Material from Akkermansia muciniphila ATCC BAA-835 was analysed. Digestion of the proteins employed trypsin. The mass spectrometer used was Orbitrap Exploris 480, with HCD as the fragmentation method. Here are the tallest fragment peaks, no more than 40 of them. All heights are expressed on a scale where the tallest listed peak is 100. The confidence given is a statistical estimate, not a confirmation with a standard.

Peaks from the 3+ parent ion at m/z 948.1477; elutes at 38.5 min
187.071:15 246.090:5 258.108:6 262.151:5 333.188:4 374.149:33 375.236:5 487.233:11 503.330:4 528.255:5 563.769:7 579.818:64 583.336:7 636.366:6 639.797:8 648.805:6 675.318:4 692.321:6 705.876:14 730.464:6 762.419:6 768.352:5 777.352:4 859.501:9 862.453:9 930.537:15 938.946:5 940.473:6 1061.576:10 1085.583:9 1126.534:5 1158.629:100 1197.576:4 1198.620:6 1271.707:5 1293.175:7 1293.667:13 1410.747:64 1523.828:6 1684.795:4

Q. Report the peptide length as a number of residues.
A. 26 residues.

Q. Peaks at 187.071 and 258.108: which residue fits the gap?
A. Measured gap 71.037 versus residue mass 71.037: a match to alanine (A).

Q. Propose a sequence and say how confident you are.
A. GEAPLFNSHMLDASTLPMAENLKLSR
ID confidence: very high, 99%
Lower-ranked matches: -

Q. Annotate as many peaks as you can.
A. {"y10": 1158.629, "y10++": 579.818, "y8": 930.537, "b2": 187.071, "y23++ isotope": 1293.667, "y9": 1061.576, "y7": 859.501, "y23++": 1293.175, "b3": 258.108, "b13++": 692.321, "y6": 730.464, "y11++": 636.366, "y11": 1271.707, "y3": 375.236, "y2": 262.151, "b16": 1684.795, "b11": 1197.576, "b15-H2O++": 777.352, "y4": 503.330}

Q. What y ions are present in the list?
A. y2, y3, y4, y6, y7, y8, y9, y10, y11 and y23.

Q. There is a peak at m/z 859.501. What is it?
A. At m/z 859.501: y7, corresponding to the last 7 residues (ENLKLSR), charge 1+.